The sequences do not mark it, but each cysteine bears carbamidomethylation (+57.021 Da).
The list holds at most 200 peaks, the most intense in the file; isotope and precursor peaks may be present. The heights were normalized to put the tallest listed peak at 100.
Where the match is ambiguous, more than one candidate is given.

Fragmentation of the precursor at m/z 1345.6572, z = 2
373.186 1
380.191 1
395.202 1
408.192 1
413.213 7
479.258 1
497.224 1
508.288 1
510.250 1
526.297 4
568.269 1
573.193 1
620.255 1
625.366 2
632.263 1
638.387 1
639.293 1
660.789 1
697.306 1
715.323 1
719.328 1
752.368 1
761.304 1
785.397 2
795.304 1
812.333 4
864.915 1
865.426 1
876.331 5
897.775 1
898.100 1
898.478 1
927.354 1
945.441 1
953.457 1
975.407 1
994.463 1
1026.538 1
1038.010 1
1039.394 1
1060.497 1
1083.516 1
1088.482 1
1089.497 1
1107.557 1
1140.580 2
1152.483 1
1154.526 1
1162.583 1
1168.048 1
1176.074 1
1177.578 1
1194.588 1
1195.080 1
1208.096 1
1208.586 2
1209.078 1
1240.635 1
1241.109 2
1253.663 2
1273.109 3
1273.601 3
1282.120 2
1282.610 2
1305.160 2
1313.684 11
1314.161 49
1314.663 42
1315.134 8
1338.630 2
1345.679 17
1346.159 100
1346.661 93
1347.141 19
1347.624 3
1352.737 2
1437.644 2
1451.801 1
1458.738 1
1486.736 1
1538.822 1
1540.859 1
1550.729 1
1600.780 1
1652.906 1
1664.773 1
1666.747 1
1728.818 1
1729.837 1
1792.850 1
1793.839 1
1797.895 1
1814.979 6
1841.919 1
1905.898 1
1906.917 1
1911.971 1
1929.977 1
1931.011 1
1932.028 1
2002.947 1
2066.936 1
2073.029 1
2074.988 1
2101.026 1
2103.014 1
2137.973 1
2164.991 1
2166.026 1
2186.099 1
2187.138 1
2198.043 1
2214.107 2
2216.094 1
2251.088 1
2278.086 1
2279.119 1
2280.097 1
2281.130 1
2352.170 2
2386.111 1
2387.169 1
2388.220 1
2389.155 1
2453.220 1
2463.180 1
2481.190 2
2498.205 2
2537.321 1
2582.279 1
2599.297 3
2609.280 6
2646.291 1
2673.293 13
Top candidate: RM(+15.99)PCAEDYLSVVLNQLCVLHEK
Confidence: very high, 99%
PTMs: oxidation on M2
Elemental formula: C115H188N32O36S3
Precursor mass error: -1.0 ppm
Explained intensity: 11%
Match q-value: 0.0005
Protein: Albumin (ALB, P02768)
Residues: 469-490
Species: Homo sapiens
Fragment assignments: 413.21 -> y3, 526.30 -> y4, 625.37 -> y5, 785.40 -> y6, 898.48 -> y7, 1026.54 -> y8, 1140.58 -> y9, 1253.66 -> y10, 1352.74 -> y11, 1451.80 -> y12, 1538.82 -> y13, 1814.98 -> y15, 2387.17 -> y20, 632.26 -> b5, 761.30 -> b6, 876.33 -> b7, 1039.39 -> b8, 1152.48 -> b9, 1437.64 -> b12, 719.33 -> b12++, 1550.73 -> b13, 1664.77 -> b14, 953.46 -> b16++, 2278.09 -> b19, 395.20 -> y3-H2O, 508.29 -> y4-H2O, 568.27 -> b5-CH4SO, 697.31 -> b6-CH4SO, 812.33 -> b7-CH4SO, 1088.48 -> b9-CH4SO, 660.79 -> b11-H2O++, 1486.74 -> b13-CH4SO, 1600.78 -> b14-CH4SO, 1841.92 -> b16-CH4SO, 2101.03 -> b18-CH4SO, 2214.11 -> b19-CH4SO, 380.19 -> int LHE, 479.26 -> int VLHE, 510.25 -> int CVLH, 573.19 -> int PCAED

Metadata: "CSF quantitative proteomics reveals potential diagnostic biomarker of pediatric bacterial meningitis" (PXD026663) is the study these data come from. The sample was sourced from Homo sapiens. Recorded for this sample: material: cerebrospinal fluid. Digestion of the proteins employed trypsin. Analysis was carried out on Q Exactive. Charge deconvolution was applied to those fragments whose charge was readable.